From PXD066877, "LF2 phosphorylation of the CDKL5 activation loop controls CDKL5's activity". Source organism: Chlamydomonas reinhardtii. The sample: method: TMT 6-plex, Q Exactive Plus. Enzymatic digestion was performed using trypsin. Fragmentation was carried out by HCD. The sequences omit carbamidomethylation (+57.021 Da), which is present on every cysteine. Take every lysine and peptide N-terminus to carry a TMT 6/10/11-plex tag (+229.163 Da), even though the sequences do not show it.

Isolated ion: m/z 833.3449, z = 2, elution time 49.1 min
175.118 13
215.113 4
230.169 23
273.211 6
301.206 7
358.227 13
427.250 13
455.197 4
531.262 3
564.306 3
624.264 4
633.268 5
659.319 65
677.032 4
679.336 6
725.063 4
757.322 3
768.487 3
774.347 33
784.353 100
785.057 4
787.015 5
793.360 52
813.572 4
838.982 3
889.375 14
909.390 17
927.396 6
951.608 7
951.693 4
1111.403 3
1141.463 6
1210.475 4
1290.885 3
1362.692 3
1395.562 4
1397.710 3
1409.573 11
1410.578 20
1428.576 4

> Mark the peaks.
y1 (175.118) | y7 (531.262) | y9 (659.319) | y10 (774.347) | y11 (889.375) | y13 (1141.463) | b1 (301.206) | b2 (358.227) | y2-17 (215.113) | y10-17 (757.322) | y14-98 (1210.475) | b3-98 (427.250) | b4-98 (564.306) | b5-98 (679.336) | b7-98 (909.390) | b13-98^2 (633.268) | a1 (273.211) | precursor-98^2 (784.353) | intact tag (230.169)

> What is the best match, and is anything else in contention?
  AGS[Phospho]HDDDAGGGGGAGR - 99%

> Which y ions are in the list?
y1, y7, y9, y10, y11 and y13.

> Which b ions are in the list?
b1 and b2.